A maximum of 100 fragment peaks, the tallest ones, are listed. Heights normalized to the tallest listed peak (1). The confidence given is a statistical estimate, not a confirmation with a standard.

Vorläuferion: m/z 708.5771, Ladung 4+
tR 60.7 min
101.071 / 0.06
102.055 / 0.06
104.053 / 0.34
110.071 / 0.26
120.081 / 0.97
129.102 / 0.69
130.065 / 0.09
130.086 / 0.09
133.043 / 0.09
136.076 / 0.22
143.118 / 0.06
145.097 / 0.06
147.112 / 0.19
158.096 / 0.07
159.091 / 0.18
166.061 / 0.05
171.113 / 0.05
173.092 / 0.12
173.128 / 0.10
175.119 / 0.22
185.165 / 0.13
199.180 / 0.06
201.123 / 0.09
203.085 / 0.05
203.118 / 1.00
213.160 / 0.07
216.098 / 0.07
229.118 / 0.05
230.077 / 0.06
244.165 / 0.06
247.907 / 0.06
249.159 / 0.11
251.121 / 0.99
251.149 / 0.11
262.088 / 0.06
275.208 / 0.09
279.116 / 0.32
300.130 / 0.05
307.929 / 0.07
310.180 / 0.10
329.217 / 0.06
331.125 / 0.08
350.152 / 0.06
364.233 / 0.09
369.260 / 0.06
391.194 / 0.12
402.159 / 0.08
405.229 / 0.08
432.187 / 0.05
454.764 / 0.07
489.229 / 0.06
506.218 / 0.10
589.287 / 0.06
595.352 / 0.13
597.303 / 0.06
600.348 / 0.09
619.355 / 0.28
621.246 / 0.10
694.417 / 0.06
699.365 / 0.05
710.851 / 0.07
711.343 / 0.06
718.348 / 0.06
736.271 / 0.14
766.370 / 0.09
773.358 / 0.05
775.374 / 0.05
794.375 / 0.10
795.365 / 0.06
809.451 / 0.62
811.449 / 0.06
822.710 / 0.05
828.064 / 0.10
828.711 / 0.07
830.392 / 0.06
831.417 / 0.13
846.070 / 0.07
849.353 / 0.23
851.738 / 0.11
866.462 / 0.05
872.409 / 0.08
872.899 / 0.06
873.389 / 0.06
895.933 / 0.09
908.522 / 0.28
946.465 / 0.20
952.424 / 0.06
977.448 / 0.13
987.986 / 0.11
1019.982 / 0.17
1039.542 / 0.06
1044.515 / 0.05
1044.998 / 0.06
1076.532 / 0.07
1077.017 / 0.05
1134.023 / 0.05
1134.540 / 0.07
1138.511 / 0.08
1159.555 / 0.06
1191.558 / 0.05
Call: FMATNDLM[Oxidation]TELQKDSIKLDDDSER, very likely, 90%
Calculated mass: 2830.3001 Da | Error: -7.3 ppm | Explained intensity: 41% | Order not fixed by the main ion series: F1-M2, L11-Q12, K13-D14, S15-I16, S22-E23
Identified fragments: imm Q (101.07); imm E (102.06); imm M (104.05); imm F (120.08); y_1 (175.12); a_2 (251.12); b_2 (279.12); int(SIK) (329.22); int(TND) (331.13); b_3 (350.15); y_3 (391.19); int(ATND) (402.16); y_8 2+ (489.23); y_4 (506.22); y_10 2+ (589.29); y_5 (621.25); y_12 2+ (710.85); y_6 (736.27); y_13-NH3 2+ (766.37); y_20 3+ (794.38); y_21 3+ (828.06); y_14 2+ (831.42); y_7 (849.35); y_22 3+ (851.74); y_15 2+ (895.93); y_16 2+ (946.47); y_8 (977.45); y_17-CH4SO 2+ (987.99); y_17 2+ (1019.98); y_18 2+ (1076.53); y_19 2+ (1134.02); y_10-H2O (1159.56)

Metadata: Sample: Homo sapiens. Peptides were generated by digestion with trypsin. Fragmentation: HCD.